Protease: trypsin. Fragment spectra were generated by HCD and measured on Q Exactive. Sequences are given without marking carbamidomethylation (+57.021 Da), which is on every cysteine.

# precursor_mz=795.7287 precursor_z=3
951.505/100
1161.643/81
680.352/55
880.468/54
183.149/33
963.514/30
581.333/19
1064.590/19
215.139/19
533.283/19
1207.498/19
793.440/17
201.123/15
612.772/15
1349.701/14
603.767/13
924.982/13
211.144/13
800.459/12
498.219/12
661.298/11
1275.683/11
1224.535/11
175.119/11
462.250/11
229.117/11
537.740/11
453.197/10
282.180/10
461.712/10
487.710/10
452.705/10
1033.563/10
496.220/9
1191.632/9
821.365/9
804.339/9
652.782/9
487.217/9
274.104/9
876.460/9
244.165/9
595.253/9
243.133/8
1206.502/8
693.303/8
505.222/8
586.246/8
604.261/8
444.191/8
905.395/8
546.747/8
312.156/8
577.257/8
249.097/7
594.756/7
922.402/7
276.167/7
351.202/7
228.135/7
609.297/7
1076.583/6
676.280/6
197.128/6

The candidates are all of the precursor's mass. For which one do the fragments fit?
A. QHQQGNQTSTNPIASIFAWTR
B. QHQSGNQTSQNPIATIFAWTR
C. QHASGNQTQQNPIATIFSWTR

Answer: A, QHQQGNQTSTNPIASIFAWTR.

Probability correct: 99%
Assignments: 175.119 is y1+; 276.167 is y2+; 462.250 is y3+; 533.283 is y4+; 680.352 is y5+; 793.440 is y6+; 880.468 is y7+; 951.505 is y8+; 1064.590 is y9+; 1161.643 is y10+; 1275.683 is y11+; 693.303 is b6+; 821.365 is b7+; 461.712 is b8++; 505.222 is b9++; 1224.535 is b11+; 612.772 is b11++; 661.298 is b12++; 249.097 is b2-NH3+; 676.280 is b6-NH3+; 804.339 is b7-NH3+; 905.395 is b8-NH3+; 452.705 is b8-H2O++; 453.197 is b8-NH3++; 496.220 is b9-H2O++; 546.747 is b10-H2O++; 603.767 is b11-H2O++; 604.261 is b11-NH3++; 652.782 is b12-NH3++; 183.149 is int. PI-CO; 201.123 is int. SI; 211.144 is int. PI; 282.180 is int. PIA